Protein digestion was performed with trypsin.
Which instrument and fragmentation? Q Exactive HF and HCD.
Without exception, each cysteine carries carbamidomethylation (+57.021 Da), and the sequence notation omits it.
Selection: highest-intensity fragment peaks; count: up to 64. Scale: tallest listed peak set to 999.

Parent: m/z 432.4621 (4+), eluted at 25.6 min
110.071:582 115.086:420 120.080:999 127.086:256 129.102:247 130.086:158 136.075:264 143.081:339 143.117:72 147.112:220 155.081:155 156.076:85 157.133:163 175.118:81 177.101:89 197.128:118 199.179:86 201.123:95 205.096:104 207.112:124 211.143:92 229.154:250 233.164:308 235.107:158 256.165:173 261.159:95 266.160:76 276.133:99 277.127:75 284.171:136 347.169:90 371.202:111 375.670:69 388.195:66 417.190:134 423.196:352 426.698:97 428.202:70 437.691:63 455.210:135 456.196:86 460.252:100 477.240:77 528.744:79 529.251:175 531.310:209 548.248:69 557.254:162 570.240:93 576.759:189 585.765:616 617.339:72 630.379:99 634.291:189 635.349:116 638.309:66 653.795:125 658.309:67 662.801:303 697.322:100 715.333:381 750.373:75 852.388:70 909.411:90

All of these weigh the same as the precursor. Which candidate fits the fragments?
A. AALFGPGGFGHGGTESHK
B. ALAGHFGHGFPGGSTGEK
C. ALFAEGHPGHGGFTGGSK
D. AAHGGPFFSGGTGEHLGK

A

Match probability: 0.99
Ion assignments: {"imm H": 110.071, "a2+": 115.086, "imm F": 120.080, "internal-GP-CO": 127.086, "y1-H2O+": 129.102, "y1-NH3+": 130.086, "b2+": 143.081, "y1+": 147.112, "internal-GP": 155.081, "y3-H2O++": 177.101, "internal-FG": 205.096, "internal-LF-CO": 233.164, "b3+": 256.165, "internal-LF": 261.159, "y2-H2O+": 266.160, "y2+": 284.171, "y3+": 371.202, "y13+++": 423.196, "y8++": 426.698, "prec-NH3++++": 428.202, "y9++": 455.210, "b5+": 460.252, "y10++": 528.744, "y11-H2O++": 548.248, "y11++": 557.254, "y12-H2O++": 576.759, "y12++": 585.765, "y13++": 634.291, "y14-H2O++": 653.795, "y6+": 658.309, "y14++": 662.801, "y7-H2O+": 697.322, "y7+": 715.333, "y8+": 852.388, "y9+": 909.411}